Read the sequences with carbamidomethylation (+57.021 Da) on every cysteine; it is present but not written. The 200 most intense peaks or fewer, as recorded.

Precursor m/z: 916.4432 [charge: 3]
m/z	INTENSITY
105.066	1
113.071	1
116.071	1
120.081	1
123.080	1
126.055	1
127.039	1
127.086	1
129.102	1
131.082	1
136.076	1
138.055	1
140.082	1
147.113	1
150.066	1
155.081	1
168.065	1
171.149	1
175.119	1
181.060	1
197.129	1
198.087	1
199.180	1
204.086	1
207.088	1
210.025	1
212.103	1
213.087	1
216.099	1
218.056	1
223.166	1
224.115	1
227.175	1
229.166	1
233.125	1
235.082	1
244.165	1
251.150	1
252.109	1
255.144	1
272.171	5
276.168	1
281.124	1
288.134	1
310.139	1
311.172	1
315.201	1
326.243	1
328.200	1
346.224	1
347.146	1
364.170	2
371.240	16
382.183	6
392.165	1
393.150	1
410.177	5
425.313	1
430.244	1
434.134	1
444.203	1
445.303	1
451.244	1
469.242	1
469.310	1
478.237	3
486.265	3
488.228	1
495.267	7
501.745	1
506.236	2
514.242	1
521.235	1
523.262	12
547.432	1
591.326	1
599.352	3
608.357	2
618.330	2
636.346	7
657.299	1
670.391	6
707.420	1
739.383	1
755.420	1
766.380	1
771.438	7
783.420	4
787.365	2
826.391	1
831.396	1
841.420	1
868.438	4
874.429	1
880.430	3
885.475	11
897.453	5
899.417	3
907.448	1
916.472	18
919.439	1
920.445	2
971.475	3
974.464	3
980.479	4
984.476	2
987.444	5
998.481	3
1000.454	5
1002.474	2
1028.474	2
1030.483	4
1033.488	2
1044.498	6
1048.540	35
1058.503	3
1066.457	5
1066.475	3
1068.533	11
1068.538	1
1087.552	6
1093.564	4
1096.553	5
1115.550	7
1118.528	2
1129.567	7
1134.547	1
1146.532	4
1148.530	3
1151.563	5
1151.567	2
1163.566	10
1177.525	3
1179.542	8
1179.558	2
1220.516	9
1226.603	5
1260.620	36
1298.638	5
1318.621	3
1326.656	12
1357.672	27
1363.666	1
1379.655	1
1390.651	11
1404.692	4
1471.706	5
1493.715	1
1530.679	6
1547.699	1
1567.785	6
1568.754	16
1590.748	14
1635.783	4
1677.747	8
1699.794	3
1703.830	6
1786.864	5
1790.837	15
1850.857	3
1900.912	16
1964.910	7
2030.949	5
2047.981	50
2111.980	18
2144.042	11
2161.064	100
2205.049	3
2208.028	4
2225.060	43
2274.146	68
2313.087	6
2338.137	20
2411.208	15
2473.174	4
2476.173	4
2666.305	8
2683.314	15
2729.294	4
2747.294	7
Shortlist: none found
Observed mass: 2746.308 Da

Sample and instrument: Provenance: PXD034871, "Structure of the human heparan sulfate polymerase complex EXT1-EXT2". This sample is of Homo sapiens origin. Quality control of a purified recombinant human EXT1-EXT2 heparan sulfate polymerase complex, secreted from FreeStyle 293-F cells, before cryo-EM structure determination. A single proteomic run of the purified protein was made to confirm its composition. Conditions of this sample: strain: FreeStyle 293-F; material: purified recombinant protein complex (EXT1-EXT2); genotype: co-expression of N-terminally truncated EXT1 and EXT2 (His-tagged, secreted); extract: in-gel trypsin digest. The protein sample was treated with trypsin for digestion. The spectra were recorded on Q Exactive.